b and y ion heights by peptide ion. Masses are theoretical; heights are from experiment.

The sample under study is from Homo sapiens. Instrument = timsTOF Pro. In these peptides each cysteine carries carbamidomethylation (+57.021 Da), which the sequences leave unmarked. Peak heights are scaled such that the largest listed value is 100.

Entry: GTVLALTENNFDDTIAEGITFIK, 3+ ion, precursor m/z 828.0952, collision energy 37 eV
1) {258.145, 100} = b3
2) {442.266, 72} = b5
3) {508.313, 36} = y4
4) {555.350, 23} = b6
5) {656.398, 31} = b7
6) {678.419, 35} = y6
7) {785.440, 41} = b8
8) {807.461, 28} = y7
9) {849.423, 28} = y15(2+)
10) {878.498, 29} = y8
11) {899.483, 31} = b9
12) {991.582, 23} = y9
13) {1013.526, 64} = b10
14) {1021.010, 50} = y18(2+)
15) {1092.630, 11} = y10
16) {1113.070, 28} = y20(2+)
17) {1207.657, 47} = y11
18) {1390.649, 21} = b13
19) {1675.817, 43} = b16

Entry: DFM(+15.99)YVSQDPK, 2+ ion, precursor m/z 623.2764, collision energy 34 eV
1) {244.166, 61} = y2
2) {410.138, 12} = b3
3) {487.251, 33} = y4
4) {573.201, 57} = b4
5) {574.283, 93} = y5
6) {673.352, 44} = y6
7) {759.302, 36} = b6
8) {836.415, 100} = y7
9) {983.450, 46} = y8

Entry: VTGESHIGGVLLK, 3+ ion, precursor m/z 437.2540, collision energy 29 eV
1) {260.197, 68} = y2
2) {373.281, 45} = y3
3) {526.809, 47} = y10(2+)
4) {555.319, 78} = y11(2+)
5) {582.325, 62} = b12(2+)
6) {586.392, 59} = y6
7) {605.843, 47} = y12(2+)
8) {699.476, 38} = y7
9) {724.362, 18} = b7
10) {836.535, 35} = y8
11) {838.405, 100} = b9
12) {923.567, 5} = y9

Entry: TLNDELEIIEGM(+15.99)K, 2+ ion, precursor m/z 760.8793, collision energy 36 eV
1) {351.170, 54} = y3
2) {444.209, 54} = b4
3) {480.212, 41} = y4
4) {573.251, 45} = b5
5) {593.296, 42} = y5
6) {706.380, 100} = y6
7) {815.378, 15} = b7
8) {835.423, 47} = y7
9) {948.507, 76} = y8
10) {1170.589, 44} = b10
11) {1192.577, 58} = y10
12) {1306.620, 13} = y11

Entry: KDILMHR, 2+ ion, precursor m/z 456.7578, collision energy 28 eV
1) {357.213, 30} = b3
2) {443.218, 35} = y3
3) {556.302, 52} = y4
4) {601.338, 52} = b5
5) {669.386, 56} = y5
6) {784.413, 100} = y6

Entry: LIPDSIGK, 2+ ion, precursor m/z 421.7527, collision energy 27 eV
1) {227.175, 14} = b2
2) {317.218, 18} = y3
3) {404.250, 10} = y4
4) {519.277, 49} = y5
5) {616.330, 100} = y6
6) {729.414, 12} = y7

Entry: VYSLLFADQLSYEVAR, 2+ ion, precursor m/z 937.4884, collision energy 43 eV
1) {350.171, 53} = b3
2) {463.255, 37} = b4
3) {474.267, 100} = y4
4) {576.339, 36} = b5
5) {723.408, 50} = b6
6) {724.362, 28} = y6
7) {794.445, 38} = b7
8) {837.446, 68} = y7
9) {965.505, 28} = y8
10) {1037.530, 25} = b9
11) {1080.532, 31} = y9
12) {1150.614, 33} = b10
13) {1151.569, 30} = y10
14) {1237.646, 26} = b11
15) {1298.638, 29} = y11
16) {1411.722, 21} = y12
17) {1611.838, 41} = y14

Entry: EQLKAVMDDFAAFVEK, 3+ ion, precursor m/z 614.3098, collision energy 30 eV
1) {375.224, 44} = y3
2) {522.292, 37} = y4
3) {570.325, 100} = b5
4) {593.329, 58} = y5
5) {664.366, 72} = y6
6) {669.393, 43} = b6
7) {735.869, 83} = y13(2+)
8) {811.435, 77} = y7
9) {915.460, 77} = b8
10) {926.462, 44} = y8
11) {1030.487, 77} = b9
12) {1041.489, 49} = y9
13) {1319.630, 28} = b12

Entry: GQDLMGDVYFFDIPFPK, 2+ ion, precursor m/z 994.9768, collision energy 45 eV
1) {244.166, 65} = y2
2) {301.114, 70} = b3
3) {391.234, 55} = y3
4) {414.198, 91} = b4
5) {488.287, 100} = y4
6) {545.239, 55} = b5
7) {601.371, 65} = y5
8) {716.398, 61} = y6
9) {717.287, 33} = b7
10) {816.356, 59} = b8
11) {863.466, 73} = y7
12) {979.419, 7} = b9
13) {1010.535, 67} = y8
14) {1173.598, 41} = y9
15) {1272.666, 44} = y10
16) {1387.693, 50} = y11
17) {1444.715, 44} = y12
18) {1575.755, 22} = y13